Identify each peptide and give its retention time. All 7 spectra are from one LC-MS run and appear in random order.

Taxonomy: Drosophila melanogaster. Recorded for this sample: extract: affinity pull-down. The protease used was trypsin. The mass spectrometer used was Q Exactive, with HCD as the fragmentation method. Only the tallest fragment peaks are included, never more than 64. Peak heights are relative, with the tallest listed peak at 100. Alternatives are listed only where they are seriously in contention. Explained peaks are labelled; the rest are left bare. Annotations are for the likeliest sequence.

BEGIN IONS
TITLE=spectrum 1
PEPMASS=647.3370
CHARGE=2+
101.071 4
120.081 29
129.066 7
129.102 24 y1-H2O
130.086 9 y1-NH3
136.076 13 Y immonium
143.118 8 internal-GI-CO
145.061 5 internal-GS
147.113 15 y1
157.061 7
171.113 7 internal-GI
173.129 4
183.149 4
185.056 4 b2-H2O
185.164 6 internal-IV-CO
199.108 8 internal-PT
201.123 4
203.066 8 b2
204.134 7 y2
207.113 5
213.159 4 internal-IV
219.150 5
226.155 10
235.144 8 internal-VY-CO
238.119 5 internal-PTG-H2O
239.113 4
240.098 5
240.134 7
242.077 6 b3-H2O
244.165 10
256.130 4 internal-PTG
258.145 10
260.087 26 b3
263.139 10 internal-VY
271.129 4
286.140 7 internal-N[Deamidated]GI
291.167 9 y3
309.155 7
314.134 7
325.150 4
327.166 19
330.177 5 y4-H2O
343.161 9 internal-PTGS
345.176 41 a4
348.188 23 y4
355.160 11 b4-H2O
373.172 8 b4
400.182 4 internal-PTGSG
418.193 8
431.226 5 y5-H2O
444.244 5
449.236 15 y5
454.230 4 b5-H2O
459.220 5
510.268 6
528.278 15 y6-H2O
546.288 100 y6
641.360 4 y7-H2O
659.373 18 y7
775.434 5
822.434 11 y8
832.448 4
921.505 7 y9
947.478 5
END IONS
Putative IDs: {"SN[Deamidated]GIVYLPTGSGK": "98%"}
Elution time: 44.1 minutes

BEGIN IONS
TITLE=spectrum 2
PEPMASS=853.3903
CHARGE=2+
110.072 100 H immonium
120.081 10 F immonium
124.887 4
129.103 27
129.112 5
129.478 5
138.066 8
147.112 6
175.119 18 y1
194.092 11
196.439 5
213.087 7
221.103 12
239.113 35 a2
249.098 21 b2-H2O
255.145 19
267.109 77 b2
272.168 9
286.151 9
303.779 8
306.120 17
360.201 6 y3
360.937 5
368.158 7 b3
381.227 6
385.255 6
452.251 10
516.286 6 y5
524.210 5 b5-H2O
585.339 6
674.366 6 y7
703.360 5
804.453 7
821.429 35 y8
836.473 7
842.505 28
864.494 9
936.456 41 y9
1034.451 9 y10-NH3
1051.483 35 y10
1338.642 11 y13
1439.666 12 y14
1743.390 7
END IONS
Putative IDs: {"HETSSIN[Deamidated]DFSAGVANR": "99%"}
Elution time: 35.3 minutes

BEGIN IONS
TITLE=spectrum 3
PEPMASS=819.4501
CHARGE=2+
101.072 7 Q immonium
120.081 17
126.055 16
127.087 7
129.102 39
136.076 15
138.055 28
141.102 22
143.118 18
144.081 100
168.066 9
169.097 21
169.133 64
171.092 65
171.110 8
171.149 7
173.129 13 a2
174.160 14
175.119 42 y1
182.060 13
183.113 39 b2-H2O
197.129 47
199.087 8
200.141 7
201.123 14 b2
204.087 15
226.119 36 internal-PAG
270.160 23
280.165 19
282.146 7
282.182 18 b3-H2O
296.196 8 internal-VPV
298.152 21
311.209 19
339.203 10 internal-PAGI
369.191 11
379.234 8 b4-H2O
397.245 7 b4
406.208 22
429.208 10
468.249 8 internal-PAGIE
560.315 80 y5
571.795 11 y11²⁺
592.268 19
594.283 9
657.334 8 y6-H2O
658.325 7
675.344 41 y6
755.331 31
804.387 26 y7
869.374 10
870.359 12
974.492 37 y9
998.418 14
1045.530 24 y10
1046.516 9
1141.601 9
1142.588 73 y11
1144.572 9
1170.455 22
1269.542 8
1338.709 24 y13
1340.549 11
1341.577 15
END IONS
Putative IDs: {"VTVPVPAGIEN[Deamidated]GQTVR": "99%"}
Elution time: 45.5 minutes

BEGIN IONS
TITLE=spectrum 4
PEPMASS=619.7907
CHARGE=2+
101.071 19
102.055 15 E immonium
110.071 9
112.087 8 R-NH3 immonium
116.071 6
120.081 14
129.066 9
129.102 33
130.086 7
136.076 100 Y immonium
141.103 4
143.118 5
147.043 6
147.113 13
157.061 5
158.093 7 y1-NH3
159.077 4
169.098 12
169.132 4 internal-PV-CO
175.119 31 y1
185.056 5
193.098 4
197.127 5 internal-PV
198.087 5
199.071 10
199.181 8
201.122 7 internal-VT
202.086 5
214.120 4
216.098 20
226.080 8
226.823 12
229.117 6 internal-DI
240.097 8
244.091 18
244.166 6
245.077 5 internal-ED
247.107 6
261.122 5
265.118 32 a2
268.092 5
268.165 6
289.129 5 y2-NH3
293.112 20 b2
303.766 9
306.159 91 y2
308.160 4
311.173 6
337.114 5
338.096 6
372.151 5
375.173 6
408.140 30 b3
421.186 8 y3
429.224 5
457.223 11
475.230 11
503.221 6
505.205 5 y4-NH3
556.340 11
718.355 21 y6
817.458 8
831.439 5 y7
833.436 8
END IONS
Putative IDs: {"YEDIPVTN[Deamidated]MR": "99%"}
Elution time: 40.2 minutes

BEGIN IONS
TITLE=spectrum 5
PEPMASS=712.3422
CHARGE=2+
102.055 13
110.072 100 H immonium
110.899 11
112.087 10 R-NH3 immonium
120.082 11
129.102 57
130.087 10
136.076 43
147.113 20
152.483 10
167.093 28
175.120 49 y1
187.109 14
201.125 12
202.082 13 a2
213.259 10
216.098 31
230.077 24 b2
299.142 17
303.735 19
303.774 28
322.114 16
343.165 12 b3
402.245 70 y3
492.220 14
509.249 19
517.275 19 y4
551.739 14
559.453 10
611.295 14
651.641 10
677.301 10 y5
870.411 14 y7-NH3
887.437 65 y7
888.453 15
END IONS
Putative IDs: {"NDLGHPLC[Carbamidomethyl]N[Deamidated]NLR": "98%"}
Elution time: 35.7 minutes

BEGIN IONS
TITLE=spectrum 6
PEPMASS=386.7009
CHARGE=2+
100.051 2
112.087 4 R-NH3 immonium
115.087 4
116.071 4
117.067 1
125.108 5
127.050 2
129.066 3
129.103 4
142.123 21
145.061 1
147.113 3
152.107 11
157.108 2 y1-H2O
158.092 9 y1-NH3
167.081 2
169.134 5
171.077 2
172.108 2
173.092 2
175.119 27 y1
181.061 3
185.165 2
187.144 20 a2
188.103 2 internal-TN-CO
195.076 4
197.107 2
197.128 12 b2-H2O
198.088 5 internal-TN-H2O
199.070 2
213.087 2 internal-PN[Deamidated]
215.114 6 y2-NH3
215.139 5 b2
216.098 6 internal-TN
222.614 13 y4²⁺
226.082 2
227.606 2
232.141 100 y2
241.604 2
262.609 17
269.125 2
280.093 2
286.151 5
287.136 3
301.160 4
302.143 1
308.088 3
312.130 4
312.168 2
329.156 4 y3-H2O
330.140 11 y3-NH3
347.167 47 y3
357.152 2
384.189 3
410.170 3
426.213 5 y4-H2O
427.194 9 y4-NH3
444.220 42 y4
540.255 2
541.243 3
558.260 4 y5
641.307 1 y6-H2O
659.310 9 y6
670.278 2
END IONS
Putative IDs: {"LTNPN[Deamidated]GR": "99%"}
Elution time: 10.9 minutes

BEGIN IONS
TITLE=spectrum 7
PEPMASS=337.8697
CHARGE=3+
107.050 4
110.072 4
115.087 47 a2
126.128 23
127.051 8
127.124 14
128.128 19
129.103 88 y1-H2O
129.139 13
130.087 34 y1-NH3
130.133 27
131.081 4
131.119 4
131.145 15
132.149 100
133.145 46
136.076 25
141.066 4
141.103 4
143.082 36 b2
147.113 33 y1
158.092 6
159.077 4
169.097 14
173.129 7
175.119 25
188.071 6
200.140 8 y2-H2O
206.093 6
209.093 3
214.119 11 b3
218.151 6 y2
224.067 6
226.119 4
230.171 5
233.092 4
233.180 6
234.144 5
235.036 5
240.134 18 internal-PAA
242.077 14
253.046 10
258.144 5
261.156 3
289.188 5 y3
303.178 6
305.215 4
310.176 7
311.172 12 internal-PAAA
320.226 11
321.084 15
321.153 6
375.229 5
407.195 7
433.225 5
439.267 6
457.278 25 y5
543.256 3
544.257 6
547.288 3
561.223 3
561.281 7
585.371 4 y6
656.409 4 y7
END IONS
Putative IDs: {"AAAAAAKPAAAK": "99%"}
Elution time: 9.5 minutes